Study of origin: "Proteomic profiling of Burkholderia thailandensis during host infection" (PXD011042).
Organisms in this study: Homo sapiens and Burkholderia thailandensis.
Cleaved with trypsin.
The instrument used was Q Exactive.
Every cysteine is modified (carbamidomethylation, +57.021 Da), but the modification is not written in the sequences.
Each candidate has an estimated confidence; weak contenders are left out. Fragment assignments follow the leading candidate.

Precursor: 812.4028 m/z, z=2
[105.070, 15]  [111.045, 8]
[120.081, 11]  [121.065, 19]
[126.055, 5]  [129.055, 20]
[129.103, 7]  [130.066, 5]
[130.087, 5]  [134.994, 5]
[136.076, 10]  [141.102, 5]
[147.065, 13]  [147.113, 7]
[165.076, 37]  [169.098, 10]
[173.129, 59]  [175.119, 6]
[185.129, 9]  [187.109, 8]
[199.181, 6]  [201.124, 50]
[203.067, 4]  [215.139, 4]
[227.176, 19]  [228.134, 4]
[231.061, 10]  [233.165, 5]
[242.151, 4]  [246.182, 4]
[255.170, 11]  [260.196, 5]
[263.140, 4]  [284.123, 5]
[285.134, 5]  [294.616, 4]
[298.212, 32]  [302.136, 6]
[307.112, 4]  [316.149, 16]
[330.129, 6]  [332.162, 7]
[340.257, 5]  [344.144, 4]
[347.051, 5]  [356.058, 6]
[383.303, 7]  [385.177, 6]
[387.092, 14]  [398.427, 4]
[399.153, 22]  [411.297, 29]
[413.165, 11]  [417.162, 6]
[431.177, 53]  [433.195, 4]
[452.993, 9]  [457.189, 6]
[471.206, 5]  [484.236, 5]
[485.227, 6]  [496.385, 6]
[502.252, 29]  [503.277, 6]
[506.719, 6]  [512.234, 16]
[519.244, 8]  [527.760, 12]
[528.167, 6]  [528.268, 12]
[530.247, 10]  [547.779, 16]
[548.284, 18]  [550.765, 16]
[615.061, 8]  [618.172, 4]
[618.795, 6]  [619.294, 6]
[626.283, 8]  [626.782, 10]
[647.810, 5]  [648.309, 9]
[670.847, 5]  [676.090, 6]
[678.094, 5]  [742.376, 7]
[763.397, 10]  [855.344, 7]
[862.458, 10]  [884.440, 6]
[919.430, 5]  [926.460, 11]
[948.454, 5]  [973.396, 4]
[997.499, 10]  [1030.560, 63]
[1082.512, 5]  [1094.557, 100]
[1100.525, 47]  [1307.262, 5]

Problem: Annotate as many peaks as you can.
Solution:
ion	m/z
y1	147.113
y2	260.196
y4	503.277
y6	763.397
y7	926.460
y8	997.499
y9	1094.557
y9^2+	547.779
b2	201.124
b3	316.149
b4	431.177
b5	530.247
y1-H2O	129.103
y1-NH3	130.087
y7-CH4SO	862.458
y9-CH4SO	1030.560
b4-H2O	413.165
b5-H2O	512.234
a2	173.129
a5	502.252
int. DDV	330.129
int. PAY	332.162
int. IDD	344.144
Imm-Y	136.076
y9^2+ isotope	548.284

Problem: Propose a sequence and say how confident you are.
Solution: SIDDVPAYLM[+15.9949]DQIK
Assignment confidence: 0.99
Other candidates: -

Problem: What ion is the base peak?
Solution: The peak at m/z 1094.557 belongs to y9, i.e. the last 9 residues (PAYLMDQIK), charge 1+.

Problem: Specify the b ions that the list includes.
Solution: b2, b3, b4 and b5.

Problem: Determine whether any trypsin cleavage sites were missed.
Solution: The peptide contains none.